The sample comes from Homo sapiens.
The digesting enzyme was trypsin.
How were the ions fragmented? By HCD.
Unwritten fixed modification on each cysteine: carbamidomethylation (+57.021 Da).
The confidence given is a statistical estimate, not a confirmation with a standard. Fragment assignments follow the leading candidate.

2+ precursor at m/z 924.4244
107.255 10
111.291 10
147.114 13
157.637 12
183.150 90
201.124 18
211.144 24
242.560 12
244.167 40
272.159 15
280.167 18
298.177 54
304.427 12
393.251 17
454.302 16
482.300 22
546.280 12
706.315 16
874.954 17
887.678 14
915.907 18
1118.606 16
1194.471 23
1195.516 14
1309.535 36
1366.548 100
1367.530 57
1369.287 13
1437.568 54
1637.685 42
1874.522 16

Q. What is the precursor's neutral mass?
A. Computed: 1846.834 Da. Method: (m/z − 1.00728) × 2.

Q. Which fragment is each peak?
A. 147.114 y1 | 244.167 y2 | 546.280 y5 | 706.315 y6 | 1194.471 y10 | 1309.535 y11 | 1366.548 y12 | 1437.568 y13 | 1637.685 y15 | 211.144 b2 | 298.177 b3 | 482.300 b5 | 280.167 b3-H2O | 393.251 b4-H2O | 183.150 a2 | 454.302 a5 | 915.907 precursor-NH3 2+ | 201.124 internal LS | 272.159 internal SLA

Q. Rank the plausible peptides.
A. PLSLAGDEETECQSSPK
Estimated confidence: firm, 99%

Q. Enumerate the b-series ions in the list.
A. b2, b3 and b5.

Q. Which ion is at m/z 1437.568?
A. Peak m/z 1437.568 -> y13: the last 13 residues (AGDEETECQSSPK), charge 1+.

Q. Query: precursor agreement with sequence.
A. m/z calculated: 924.4200. Resulting error: +4.7 ppm.